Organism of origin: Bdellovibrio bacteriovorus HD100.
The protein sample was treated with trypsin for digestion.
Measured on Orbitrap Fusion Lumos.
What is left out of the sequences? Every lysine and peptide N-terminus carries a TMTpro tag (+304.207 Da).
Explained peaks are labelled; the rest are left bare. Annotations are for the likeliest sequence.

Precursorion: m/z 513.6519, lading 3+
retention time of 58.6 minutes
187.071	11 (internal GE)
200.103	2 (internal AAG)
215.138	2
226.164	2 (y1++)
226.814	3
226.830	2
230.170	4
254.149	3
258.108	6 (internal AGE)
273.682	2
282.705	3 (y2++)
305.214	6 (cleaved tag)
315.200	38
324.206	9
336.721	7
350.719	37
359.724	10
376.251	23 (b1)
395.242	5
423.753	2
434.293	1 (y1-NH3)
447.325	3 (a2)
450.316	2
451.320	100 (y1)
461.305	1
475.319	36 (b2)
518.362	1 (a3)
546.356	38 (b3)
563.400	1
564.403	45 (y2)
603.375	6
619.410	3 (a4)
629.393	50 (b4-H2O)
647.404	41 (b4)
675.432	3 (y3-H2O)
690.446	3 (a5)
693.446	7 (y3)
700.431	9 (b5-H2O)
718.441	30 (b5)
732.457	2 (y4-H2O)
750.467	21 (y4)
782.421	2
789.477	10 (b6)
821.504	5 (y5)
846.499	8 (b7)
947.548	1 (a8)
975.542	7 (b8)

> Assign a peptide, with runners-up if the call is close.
{"AVATAAGELK": "99%"}

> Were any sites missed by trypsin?
It has none.

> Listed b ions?
b1, b2, b3, b4, b5, b6, b7 and b8.